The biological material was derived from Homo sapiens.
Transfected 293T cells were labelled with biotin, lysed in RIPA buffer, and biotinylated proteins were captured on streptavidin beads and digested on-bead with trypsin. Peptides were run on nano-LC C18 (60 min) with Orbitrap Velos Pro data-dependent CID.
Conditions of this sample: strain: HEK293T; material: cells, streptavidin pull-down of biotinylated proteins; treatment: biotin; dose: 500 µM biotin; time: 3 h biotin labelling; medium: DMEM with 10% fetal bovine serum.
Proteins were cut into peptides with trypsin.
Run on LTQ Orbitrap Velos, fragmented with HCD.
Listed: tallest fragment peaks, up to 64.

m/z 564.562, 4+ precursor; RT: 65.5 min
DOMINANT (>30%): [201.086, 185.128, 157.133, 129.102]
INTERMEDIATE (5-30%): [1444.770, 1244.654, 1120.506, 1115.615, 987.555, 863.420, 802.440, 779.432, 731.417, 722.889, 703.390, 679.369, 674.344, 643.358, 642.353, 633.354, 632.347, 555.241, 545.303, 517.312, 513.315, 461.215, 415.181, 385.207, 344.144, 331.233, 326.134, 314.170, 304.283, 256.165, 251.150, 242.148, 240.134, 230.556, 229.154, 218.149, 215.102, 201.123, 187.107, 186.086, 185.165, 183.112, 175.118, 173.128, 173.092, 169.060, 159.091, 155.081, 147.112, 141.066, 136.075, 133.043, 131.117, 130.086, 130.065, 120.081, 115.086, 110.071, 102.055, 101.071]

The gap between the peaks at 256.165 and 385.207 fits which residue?
The match is glutamate (E): gap 129.042, residue mass 129.043.

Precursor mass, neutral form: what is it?
(m/z − 1.00728) × 4 = 2254.219 Da.

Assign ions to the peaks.
101.07: Imm-Q | 102.06: Imm-E | 157.13: a2 | 175.12: y1 | 185.13: b2 | 256.17: b3 | 314.17: internal LAE | 326.13: internal EVD-H2O | 344.14: internal EVD | 385.21: b4 | 415.18: internal AEVD | 545.30: y4 | 674.34: y5 | 679.37: y11++ | 722.89: y12++ | 779.43: y13++ | 802.44: y6 | 987.56: y8 | 1115.62: y9 | 1244.65: y10 | 1444.77: y12

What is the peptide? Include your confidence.
ALAEVDVISLEQGKKEQIER
Match confidence: 0.99